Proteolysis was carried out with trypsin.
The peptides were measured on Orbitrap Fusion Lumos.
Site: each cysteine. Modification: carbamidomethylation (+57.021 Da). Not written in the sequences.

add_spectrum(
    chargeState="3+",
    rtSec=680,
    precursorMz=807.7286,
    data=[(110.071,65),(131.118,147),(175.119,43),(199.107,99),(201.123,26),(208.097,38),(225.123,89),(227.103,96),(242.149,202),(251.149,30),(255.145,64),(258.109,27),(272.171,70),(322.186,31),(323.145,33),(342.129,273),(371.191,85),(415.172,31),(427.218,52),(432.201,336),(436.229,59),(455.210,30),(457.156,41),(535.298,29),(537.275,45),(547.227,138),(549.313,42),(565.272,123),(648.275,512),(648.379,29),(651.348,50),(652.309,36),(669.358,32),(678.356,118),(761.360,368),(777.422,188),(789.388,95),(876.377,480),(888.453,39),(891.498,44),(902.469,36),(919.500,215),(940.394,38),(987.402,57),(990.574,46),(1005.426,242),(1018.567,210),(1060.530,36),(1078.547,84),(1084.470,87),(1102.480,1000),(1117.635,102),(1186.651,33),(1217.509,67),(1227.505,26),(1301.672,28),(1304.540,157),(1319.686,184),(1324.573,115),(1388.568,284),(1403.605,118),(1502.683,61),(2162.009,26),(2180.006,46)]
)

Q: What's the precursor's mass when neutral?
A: Subtract 1.00728 from the m/z and multiply the result by 3: 2420.164 Da.

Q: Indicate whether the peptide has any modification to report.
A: Nope.

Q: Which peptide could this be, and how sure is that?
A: LQELNAHIVVSDPEDITDCPR, near certain

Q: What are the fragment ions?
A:
m/z 110.071: imm H
m/z 175.119: y1
m/z 199.107: PE-CO internal
m/z 225.123: b2-NH3
m/z 227.103: PE internal
m/z 242.149: b2
m/z 251.149: HI internal
m/z 255.145: y2-NH3
m/z 258.109: QE internal
m/z 272.171: y2
m/z 322.186: AHI internal
m/z 323.145: NAH internal
m/z 342.129: DPE internal
m/z 371.191: b3
m/z 415.172: y3-NH3
m/z 432.201: y3
m/z 436.229: LNAH internal
m/z 455.210: PEDI internal
m/z 457.156: DPED internal
m/z 547.227: y4
m/z 648.275: y5
m/z 651.348: b6-H2O
m/z 669.358: b6
m/z 761.360: y6
m/z 789.388: b7-NH3
m/z 891.498: a8
m/z 902.469: b8-NH3
m/z 919.500: b8
m/z 990.574: a9
m/z 1005.426: y8
m/z 1018.567: b9
m/z 1084.470: y9-H2O
m/z 1102.480: y9
m/z 1117.635: b10
m/z 1186.651: b11-H2O
m/z 1217.509: y10
m/z 1301.672: b12-H2O
m/z 1304.540: y11
m/z 1319.686: b12
m/z 1403.605: y12
m/z 1502.683: y13
m/z 2162.009: y19-H2O
m/z 2180.006: y19

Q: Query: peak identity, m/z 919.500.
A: The annotation at m/z 919.500 is b8, which stands for the first 8 residues (LQELNAHI), charge 1+.

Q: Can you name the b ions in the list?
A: b2, b3, b6, b8, b9, b10 and b12.

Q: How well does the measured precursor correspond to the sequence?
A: Calculated m/z 807.7287 implies an error of -0.1 ppm.

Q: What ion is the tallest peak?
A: m/z: 1102.480 | Ion: y9 | Description: the last 9 residues (PEDITDCPR), charge 1+